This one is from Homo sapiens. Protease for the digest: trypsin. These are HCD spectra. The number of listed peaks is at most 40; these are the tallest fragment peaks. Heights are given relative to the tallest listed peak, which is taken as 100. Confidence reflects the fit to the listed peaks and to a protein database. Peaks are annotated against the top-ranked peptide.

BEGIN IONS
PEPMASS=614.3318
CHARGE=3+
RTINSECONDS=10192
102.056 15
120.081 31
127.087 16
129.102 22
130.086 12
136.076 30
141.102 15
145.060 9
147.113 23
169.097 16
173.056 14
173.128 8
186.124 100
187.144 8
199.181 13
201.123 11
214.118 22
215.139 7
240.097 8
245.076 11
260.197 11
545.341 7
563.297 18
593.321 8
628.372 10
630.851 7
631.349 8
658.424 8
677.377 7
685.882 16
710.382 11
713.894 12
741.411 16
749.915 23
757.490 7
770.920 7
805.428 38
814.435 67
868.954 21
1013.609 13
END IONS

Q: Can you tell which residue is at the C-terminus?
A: Lysine, K.

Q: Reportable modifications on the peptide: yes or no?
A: Negative.

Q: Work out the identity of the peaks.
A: y1 (147.113), y2 (260.197), y4 (545.341), y5 (658.424), y6 (757.490), y8 (1013.609), y10^2 (628.372), y11^2 (685.882), y12^2 (749.915), y13^2 (814.435), b2 (214.118), y1-H2O (129.102), y1-NH3 (130.086), y11-NH3^2 (677.377), y13-H2O^2 (805.428), a2 (186.124), internal DE (245.076), imm E (102.056)

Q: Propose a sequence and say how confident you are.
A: NVEQDELQQVIREIK (0.99)

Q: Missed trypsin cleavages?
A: Uncut after R12; total 1.

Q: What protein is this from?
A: Protein ITPRID2 (ITPRID2, P28290), residues 1213 to 1227.